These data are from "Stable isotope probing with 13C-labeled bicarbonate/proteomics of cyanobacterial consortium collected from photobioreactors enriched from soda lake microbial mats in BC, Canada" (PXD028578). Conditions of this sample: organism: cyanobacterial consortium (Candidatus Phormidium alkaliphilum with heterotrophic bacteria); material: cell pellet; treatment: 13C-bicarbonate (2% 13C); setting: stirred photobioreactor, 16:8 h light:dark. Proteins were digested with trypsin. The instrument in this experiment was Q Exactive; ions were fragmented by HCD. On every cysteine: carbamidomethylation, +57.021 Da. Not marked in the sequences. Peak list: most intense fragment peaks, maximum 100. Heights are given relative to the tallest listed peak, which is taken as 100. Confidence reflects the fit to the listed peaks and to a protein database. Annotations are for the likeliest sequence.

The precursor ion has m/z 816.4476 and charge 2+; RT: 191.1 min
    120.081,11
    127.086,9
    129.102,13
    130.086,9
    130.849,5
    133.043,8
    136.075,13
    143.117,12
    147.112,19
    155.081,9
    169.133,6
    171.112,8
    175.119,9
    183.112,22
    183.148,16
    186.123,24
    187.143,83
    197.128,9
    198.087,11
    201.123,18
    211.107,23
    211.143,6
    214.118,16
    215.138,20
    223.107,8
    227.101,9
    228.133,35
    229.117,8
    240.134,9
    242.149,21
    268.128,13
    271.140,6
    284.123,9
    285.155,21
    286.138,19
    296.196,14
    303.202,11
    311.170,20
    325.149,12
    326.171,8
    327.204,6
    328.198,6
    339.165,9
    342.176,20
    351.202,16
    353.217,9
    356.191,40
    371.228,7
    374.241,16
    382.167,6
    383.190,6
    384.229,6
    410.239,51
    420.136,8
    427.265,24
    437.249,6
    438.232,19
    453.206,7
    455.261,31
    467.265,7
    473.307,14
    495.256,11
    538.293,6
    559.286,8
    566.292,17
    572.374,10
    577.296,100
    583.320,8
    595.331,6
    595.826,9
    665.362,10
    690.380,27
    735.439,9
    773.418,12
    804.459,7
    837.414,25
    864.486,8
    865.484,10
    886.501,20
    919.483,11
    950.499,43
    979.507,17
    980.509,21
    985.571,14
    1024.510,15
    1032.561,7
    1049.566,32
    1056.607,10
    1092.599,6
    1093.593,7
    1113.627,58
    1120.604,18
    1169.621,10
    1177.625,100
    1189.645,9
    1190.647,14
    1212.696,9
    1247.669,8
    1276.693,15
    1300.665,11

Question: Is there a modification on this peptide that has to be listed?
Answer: Yes: oxidation on M10.

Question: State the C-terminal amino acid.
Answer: Residue: lysine (K).

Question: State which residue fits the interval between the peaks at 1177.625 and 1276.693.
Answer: A gap of 99.068 fits valine (V), residue mass 99.068.

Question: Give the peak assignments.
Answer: 120.08: immonium F | 129.10: y1-H2O | 130.09: y1-NH3 | 147.11: y1 | 228.13: internal VGA | 242.15: b3 | 271.14: internal NVG | 284.12: internal PEG | 285.16: internal GLN | 327.20: internal LNV | 328.20: a4 | 339.17: b4-NH3 | 342.18: internal NVGA | 351.20: y3 | 356.19: b4 | 427.27: a5 | 437.25: b5-H2O | 438.23: b5-NH3 | 455.26: b5 | 495.26: b6-NH3 | 559.29: y5-H2O | 566.29: b7-NH3 | 577.30: y5 | 583.32: b7 | 665.36: b8-NH3 | 690.38: y6 | 773.42: y7-CH4SO | 837.41: y7 | 886.50: y8-CH4SO | 950.50: y8 | 985.57: y9-CH4SO | 1049.57: y9 | 1056.61: y10-CH4SO | 1113.63: y11-CH4SO | 1120.60: y10 | 1177.63: y11 | 1212.70: y12-CH4SO | 1276.69: y12

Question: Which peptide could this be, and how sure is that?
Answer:
#1 AGLNVGAVLM(ox)LPEGFK [99%]

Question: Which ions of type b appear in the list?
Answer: b3, b4, b5 and b7.